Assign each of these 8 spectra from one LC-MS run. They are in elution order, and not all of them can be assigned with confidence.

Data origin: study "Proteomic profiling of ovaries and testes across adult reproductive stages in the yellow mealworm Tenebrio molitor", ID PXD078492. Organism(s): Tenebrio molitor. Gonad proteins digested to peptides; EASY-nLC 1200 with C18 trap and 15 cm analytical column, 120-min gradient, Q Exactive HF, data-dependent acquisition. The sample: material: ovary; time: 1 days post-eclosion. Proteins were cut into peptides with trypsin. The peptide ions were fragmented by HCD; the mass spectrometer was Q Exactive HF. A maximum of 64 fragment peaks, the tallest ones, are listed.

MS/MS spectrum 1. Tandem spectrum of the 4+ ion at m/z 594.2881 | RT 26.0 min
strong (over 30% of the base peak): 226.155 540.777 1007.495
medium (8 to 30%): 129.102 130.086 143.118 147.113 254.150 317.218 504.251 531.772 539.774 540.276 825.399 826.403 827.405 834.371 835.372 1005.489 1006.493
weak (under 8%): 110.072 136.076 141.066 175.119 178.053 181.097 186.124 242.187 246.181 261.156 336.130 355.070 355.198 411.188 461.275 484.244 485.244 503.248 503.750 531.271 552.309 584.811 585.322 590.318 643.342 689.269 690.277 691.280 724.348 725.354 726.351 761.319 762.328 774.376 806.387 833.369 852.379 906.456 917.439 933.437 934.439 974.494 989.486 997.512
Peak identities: y1+ 147.11, y2+ 261.16, y4+ 461.28, y5+ 590.32, y7+ 806.39, b2+ 242.19, y1-H2O+ 129.10, y1-NH3+ 130.09, immonium H 110.07
Putative peptide: LKQH[Carbamidomethyl]SDAC[Carbamidomethyl]KAESGVSEESLNK (long shot); or LKQHSDAC[Carbamidomethyl]KAE[Carbamidomethyl]SGVSEESLNK (long shot); or LKQHSD[Carbamidomethyl]AC[Carbamidomethyl]KAESGVSEESLNK (long shot)
Neutral mass: 2373.123 Da

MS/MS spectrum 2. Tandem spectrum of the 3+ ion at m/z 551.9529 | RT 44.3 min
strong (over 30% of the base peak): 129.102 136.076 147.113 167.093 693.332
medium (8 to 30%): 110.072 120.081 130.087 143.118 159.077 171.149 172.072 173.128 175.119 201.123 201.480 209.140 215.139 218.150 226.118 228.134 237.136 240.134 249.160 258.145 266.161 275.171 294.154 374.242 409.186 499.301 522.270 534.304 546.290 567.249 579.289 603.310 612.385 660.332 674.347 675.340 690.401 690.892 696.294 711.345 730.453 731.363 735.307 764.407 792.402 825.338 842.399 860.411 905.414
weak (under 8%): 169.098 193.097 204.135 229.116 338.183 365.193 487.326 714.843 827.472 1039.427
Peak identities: y1+ 147.11, y2+ 275.17, y3+ 374.24, y4+ 487.33, y6+ 730.45, b2+ 294.15, b3+ 365.19, b5+ 567.25, b6+ 696.29, b7+ 825.34, b9+ 1039.43, y1-H2O+ 129.10, y1-NH3+ 130.09, y2-NH3+ 258.15, a1+ 167.09, a2+ 266.16, immonium H 110.07
Putative peptide: [Carbamidomethyl]-HVASDEEVDKIVQK (toss-up); or H[Carbamidomethyl]VASDEEVDKIVQK (long shot)
Neutral mass: 1652.837 Da

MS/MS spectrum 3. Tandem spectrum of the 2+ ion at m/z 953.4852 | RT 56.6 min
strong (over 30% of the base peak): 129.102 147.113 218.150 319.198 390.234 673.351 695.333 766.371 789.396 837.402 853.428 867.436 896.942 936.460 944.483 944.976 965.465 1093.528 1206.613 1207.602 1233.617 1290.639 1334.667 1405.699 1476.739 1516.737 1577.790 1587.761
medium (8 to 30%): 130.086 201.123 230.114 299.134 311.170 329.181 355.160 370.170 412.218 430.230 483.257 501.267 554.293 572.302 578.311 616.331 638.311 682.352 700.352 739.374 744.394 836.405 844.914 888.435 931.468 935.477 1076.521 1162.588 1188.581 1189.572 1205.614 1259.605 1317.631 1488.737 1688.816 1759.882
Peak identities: none made
Putative peptide: no confident match
Neutral mass: 1904.956 Da

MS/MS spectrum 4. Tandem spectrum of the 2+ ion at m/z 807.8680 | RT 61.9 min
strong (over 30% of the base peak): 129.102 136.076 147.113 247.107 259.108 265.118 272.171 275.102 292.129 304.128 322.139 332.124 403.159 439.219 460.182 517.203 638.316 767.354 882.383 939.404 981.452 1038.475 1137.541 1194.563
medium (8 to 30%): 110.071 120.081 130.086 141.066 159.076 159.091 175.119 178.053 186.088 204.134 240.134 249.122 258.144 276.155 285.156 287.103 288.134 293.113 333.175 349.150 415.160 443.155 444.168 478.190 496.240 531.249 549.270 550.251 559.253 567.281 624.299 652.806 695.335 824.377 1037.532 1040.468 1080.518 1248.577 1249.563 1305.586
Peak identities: y1+ 147.11, y2+ 276.16, y3+ 439.22, y4+ 567.28, y5+ 638.32, y6+ 824.38, y7+ 939.40, y8+ 1038.48, y9+ 1137.54, y10+ 1194.56, b2+ 293.11, b4+ 478.19, y1-H2O+ 129.10, y1-NH3+ 130.09, y2-H2O+ 258.14, y4-H2O+ 549.27, y4-NH3+ 550.25, y11-NH3+ 1305.59, y11-H2O++ 652.81, b2-H2O+ 275.10, b3-H2O+ 403.16, b4-H2O+ 460.18, b5-H2O+ 559.25, a2+ 265.12, int. QG 186.09, int. QGV 285.16, int. YQ 292.13, int. YQG 349.15, immonium Y 136.08
Putative peptide: EYQGVVDE[Carbamidomethyl]AQYEK (toss-up); or EYQGVVD[Carbamidomethyl]EAQYEK (long shot)
Neutral mass: 1613.721 Da

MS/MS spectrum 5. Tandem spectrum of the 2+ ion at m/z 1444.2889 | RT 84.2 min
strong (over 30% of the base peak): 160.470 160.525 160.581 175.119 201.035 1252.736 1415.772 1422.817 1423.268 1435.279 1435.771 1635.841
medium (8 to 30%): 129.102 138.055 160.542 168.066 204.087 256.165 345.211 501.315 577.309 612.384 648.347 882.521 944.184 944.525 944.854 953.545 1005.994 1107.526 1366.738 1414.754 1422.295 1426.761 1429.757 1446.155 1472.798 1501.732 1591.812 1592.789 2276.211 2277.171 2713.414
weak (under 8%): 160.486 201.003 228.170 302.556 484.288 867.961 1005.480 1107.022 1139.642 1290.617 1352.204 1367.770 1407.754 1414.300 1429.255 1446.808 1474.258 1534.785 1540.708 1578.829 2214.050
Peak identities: y1+ 175.12, y4+ 501.32, y8+ 882.52, y9+ 953.55, y11+ 1139.64, y12+ 1252.74, y13+ 1367.77, y23+ 2276.21, b2+ 256.17, b5+ 612.38, b14+ 1407.75, b16+ 1635.84, b27+ 2713.41, y4-NH3+ 484.29, a1+ 129.10, a2+ 228.17, precursor-H2O++ 1435.28, precursor-NH3++ 1435.77
Putative peptide: [Carbamidomethyl]-VVISRPTGPSGQGNLDISVAGPNIPTKR (toss-up)
Neutral mass: 2886.563 Da

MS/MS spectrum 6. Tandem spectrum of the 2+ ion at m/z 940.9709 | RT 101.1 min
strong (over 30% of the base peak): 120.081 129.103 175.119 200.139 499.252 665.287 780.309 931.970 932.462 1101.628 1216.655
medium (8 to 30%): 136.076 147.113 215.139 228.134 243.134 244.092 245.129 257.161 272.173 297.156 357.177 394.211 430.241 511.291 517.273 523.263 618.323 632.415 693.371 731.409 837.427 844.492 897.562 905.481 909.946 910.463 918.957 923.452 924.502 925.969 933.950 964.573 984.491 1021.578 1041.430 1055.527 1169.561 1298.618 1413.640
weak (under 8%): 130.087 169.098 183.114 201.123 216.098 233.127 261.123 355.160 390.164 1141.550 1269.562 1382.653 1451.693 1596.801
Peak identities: y1+ 175.12, y4+ 430.24, y5+ 517.27, y6+ 618.32, y7+ 731.41, y8+ 844.49, y11+ 1101.63, y12+ 1216.66, b2+ 228.13, b6+ 665.29, b7+ 780.31, b14+ 1451.69, b3-H2O+ 297.16, a2+ 200.14, precursor-H2O++ 931.97, precursor-NH3++ 932.46, int. IS-H2O 183.11, int. IS 201.12, int. IT 215.14
Putative peptide: NISVNDDGSILITSPTGR + a sodium ion in place of a proton (+21.982 Da) (site open) (very likely)
Neutral mass: 1879.927 Da

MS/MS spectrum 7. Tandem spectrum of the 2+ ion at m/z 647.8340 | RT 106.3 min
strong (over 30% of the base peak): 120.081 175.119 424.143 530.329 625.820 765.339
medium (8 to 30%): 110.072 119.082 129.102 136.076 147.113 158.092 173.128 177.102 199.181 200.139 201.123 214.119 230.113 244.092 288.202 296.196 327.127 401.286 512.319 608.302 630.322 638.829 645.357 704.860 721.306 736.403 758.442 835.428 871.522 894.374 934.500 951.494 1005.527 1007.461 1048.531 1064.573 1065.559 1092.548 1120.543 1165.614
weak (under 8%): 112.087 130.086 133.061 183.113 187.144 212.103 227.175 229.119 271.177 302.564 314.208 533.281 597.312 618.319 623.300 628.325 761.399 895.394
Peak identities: y1+ 175.12, y2+ 288.20, y3+ 401.29, y4+ 530.33, y5+ 645.36, y6+ 758.44, y7+ 871.52, y9+ 1065.56, y9++ 533.28, y10++ 597.31, b2+ 230.11, b4+ 424.14, b7+ 765.34, b8+ 894.37, b9+ 1007.46, b10+ 1120.54, y1-NH3+ 158.09, y2-NH3+ 271.18, y4-H2O+ 512.32, y5-NH3+ 628.33, y9-NH3+ 1048.53, b2-H2O+ 212.10, a10+ 1092.55, precursor-H2O++ 638.83, int. IL-CO 199.18, int. LD-CO 201.12, int. IL 227.18, int. LD 229.12, immonium R-NH3 112.09
Putative peptide: TQGDILDEILR + a sodium ion in place of a proton (+21.982 Da) (site open) (very likely)
Neutral mass: 1293.653 Da

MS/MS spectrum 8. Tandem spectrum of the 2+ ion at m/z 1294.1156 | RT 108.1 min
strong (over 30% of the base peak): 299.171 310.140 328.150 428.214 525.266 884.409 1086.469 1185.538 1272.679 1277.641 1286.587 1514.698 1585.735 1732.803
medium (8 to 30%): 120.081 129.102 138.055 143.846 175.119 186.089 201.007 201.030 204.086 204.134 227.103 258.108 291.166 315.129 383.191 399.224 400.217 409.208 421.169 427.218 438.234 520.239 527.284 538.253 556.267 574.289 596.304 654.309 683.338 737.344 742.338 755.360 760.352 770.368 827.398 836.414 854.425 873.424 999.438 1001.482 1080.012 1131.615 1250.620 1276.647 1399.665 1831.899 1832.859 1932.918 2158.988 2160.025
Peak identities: y2+ 204.13, y3+ 291.17, y4+ 438.23, y6+ 596.30, y7+ 683.34, y8+ 770.37, y10+ 884.41, y11+ 999.44, y12+ 1086.47, y13+ 1185.54, y14+ 1286.59, y15+ 1399.67, y16+ 1514.70, y17+ 1585.74, y18+ 1732.80, y20+ 1932.92, y22++ 1080.01, b3+ 299.17, b4+ 428.21, b5+ 525.27, b6+ 654.31, b7+ 755.36, b8+ 854.43, y1-H2O+ 129.10, b7-H2O+ 737.34, b8-H2O+ 836.41, a4+ 400.22, int. GQ 186.09, int. EP 227.10, int. QE 258.11, int. PET-H2O 310.14, int. GQE 315.13, int. PET 328.15, int. PETV 427.22, int. PETVF 574.29, immonium F 120.08
Putative peptide: LGQEPETVFADITVSDGGSSASFSGK selected as M+1 (near certain)
PTMs: none
Bond coverage: 20 of 25
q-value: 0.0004
Protein match: Apolipophorin (GEV33_014302, A0A8J6LD42)
Taxon: Tenebrio molitor
Neutral mass: 2586.217 Da (M+1 peak)